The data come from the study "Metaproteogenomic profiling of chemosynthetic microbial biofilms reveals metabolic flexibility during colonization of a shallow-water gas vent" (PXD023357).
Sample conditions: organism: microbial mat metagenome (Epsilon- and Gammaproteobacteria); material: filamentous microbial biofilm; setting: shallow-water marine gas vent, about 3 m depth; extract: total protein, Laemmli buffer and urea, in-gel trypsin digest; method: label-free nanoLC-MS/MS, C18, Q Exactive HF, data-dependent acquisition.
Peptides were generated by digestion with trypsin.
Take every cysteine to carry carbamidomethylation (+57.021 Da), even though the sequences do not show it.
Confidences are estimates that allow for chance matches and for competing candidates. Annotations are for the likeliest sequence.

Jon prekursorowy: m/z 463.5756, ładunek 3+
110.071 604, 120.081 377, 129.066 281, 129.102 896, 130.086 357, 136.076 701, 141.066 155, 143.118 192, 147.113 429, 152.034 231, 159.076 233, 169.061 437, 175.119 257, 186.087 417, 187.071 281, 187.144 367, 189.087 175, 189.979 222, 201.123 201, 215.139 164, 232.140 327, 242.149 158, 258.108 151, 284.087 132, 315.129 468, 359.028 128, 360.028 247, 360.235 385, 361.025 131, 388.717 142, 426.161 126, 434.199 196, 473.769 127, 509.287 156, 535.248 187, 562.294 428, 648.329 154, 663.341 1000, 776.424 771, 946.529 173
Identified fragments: 169.061 = b2-NH3, 175.119 = y1, 186.087 = b2, 242.149 = internal AGI, 258.108 = internal DAA, 284.087 = b3-NH3, 315.129 = internal QDA, 360.235 = y3, 388.717 = y7^2+, 426.161 = b5-NH3, 473.769 = y9^2+, 509.287 = y10^2+, 562.294 = y5, 663.341 = y6, 776.424 = y7, 946.529 = y9
Likeliest peptide: GQDAAGIITSDGKR, probability 99%
Modified residues: none | Formula: C56H97N19O22 | Monoisotopic mass: 1387.7056 Da | Precursor error: -0.4 ppm | Matched intensity: 42% | Cleavages seen: 8 of 13 | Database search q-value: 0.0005 | Observed mass: 1387.705 Da